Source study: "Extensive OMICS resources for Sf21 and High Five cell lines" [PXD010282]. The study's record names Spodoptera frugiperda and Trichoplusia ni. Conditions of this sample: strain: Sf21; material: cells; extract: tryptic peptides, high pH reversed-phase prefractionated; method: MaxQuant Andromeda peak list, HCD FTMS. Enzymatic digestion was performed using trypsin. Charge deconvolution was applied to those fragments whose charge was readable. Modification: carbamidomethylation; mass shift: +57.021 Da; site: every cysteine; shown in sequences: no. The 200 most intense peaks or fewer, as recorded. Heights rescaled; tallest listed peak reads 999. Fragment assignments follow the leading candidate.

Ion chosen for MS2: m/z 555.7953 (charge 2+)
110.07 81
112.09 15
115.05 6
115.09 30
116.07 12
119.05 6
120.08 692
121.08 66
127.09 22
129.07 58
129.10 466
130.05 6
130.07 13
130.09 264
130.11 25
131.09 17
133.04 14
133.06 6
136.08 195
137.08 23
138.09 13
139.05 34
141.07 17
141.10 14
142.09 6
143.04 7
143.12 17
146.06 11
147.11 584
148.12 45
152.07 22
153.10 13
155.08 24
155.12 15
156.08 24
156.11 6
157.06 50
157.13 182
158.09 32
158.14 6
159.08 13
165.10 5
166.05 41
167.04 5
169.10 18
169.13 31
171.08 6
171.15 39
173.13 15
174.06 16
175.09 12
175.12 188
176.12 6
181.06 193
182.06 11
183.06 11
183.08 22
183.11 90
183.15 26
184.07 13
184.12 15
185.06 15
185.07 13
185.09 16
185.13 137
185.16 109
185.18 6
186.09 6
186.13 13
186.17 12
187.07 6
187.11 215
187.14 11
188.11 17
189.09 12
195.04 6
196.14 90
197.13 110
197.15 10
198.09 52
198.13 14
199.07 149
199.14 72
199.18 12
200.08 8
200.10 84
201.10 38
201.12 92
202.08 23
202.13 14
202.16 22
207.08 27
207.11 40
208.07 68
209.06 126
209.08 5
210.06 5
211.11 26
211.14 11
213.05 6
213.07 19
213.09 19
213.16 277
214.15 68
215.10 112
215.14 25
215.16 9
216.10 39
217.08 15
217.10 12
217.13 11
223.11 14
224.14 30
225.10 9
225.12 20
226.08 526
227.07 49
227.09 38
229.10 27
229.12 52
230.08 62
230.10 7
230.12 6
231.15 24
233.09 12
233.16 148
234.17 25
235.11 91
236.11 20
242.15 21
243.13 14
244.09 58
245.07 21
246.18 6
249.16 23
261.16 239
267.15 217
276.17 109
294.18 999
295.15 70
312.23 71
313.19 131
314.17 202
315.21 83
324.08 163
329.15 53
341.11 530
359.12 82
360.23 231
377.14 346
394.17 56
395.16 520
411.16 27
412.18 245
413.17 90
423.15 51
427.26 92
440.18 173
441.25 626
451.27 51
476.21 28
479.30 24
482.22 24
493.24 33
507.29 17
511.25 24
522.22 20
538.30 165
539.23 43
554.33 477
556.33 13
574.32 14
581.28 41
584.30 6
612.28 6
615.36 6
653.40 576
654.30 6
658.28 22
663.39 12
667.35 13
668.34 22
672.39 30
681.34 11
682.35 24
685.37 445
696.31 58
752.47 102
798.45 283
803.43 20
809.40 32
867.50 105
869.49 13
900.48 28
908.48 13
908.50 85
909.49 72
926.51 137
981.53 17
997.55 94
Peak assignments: 147.11 y1 +K | 294.18 y2 +F | 441.25 y3 +F | 653.40 y5 +VL | 752.47 y6 +V | 867.50 y7 +D | 244.09 b2 +EN | 359.12 b3 +D | 129.10 y1-H2O | 130.09 y1-NH3 | 276.17 y2-H2O | 226.08 b2-H2O | 227.07 b2-NH3 | 341.11 b3-H2O | 440.18 b4-H2O | 216.10 a2 | 312.23 internal-VVL | 314.17 internal-DVV | 329.15 internal-NDV | 360.23 internal-VLF | 427.26 internal-DVVL | 507.29 internal-VLFF | 120.08 imm. F | 121.08 imm. F iso1 | 131.09 y1-NH3 iso1 | 148.12 y1 iso1 | 217.10 a2 iso1 | 227.09 b2-H2O iso1
Interpretation: ENDVVLFFK
ID confidence: confident, 99%
Elemental formula: C53H79N11O15 | Error: +0.3 ppm | Matched intensity: 42% | Cleavages seen: 6 of 8 | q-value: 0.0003